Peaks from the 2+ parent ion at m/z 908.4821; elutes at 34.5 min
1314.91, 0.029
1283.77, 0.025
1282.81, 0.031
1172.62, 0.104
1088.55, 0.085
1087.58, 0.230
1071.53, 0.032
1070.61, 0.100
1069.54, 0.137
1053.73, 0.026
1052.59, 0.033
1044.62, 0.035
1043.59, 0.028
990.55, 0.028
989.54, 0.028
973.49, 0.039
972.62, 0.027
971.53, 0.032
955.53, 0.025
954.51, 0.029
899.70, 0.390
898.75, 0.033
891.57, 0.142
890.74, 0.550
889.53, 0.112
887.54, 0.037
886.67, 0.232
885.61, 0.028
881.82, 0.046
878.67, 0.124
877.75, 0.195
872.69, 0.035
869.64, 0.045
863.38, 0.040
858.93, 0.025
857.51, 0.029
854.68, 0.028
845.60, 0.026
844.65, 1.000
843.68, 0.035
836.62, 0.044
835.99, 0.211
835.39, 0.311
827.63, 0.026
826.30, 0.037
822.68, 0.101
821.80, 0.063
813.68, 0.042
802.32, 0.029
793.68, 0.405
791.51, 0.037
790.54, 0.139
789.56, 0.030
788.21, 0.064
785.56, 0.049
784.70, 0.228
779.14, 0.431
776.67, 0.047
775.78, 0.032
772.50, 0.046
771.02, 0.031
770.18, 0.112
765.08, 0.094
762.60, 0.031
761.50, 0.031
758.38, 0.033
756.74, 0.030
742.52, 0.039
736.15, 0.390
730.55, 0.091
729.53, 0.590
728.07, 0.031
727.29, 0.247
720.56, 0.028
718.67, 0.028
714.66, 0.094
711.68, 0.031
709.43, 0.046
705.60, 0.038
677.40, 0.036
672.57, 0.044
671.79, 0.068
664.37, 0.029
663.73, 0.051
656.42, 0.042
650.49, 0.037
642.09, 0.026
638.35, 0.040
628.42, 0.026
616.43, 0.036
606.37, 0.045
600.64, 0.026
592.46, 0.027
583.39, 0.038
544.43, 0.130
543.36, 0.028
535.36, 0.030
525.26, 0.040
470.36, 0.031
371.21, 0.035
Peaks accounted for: 544.43 b9^2+ | 714.66 b12^2+ | 729.53 y6 | 730.55 y6 isotope | 736.15 y12^2+ | 772.50 b6 | 779.14 b13^2+ | 784.70 y13-H2O^2+ | 793.68 y13^2+ | 835.39 b14^2+ | 844.65 y7 | 845.60 y7 isotope | 885.61 b7 | 899.70 precursor-H2O^2+ | 954.51 b8-H2O | 1044.62 y9 | 1069.54 b9-H2O | 1087.58 b9 | 1088.55 b9 isotope | 1172.62 a10 | 1314.91 y11
Hits:
1. TEDRNRISDLVQEIK (confidence 0.99)
Mods: none | Precursor error: +0.6 ppm | Intensity explained: 51% | Cleavages seen: 10 of 14 | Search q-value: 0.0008 | Protein match: Arginine-binding extracellular protein ArtP (artP, P54535) | Measured neutral mass: 1814.950 Da | Residues the ladder does not order: T1-E2, N5-R6, L10-Q12

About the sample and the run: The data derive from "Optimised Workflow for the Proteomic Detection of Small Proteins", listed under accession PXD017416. Taxonomy: Bacillus subtilis subsp. subtilis str. 168. The protease used was trypsin. MS2 fragmentation method: CID. Expect fragment mass errors of up to 0.5 m/z.